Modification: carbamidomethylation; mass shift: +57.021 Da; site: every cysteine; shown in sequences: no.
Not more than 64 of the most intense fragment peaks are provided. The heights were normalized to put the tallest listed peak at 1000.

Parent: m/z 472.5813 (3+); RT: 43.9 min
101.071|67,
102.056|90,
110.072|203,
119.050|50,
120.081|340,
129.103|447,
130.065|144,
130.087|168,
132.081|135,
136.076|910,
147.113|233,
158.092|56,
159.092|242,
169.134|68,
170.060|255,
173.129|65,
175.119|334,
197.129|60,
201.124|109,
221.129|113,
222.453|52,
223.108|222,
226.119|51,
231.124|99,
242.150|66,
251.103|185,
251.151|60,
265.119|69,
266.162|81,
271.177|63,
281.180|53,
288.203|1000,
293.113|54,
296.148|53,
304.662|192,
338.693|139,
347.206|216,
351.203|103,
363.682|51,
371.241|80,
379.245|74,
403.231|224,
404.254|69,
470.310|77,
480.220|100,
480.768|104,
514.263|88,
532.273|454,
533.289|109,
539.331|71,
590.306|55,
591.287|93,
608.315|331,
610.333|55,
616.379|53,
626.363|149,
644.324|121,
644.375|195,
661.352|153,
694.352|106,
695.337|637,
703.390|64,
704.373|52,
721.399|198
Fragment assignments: imm. E (102.056), imm. H (110.072), imm. Y (136.076), y1-NH3 (158.092), y1 (175.119), internal HI (251.151), internal YE-CO (265.119), b2 (266.162), y2-NH3 (271.177), y2 (288.203), internal YE (293.113), b5-NH3++ (296.148), b5++ (304.662), b3 (379.245), y3 (403.231), internal HIND (480.220), y4-H2O (514.263), y4 (532.273), b5-H2O (590.306), b5-NH3 (591.287), b5 (608.315), y10++ (644.324), y5 (695.337), b6-H2O (703.390), b6-NH3 (704.373), b6 (721.399)
Match: KHINDLYEDLR [0.99]
Mods: none
Molecular formula: C62H98N18O20
Calculated mass: 1414.7205 Da
Precursor error: +1.1 ppm
Share of listed intensity explained: 53%
Bonds covered: 9 of 10
Source protein: Microtubule-actin cross-linking factor 1, isoforms 1/2/3/4/5 (MACF1, Q9UPN3)
Residues: 97-107

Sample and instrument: Sample origin: Homo sapiens. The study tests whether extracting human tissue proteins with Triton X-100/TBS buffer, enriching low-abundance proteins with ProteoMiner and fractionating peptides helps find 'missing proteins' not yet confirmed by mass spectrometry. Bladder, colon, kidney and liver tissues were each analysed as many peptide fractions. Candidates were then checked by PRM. Sample conditions: material: kidney tissue; method: LC-MS/MS, Q Exactive HF. enzyme=trypsin. Fragmentation: HCD.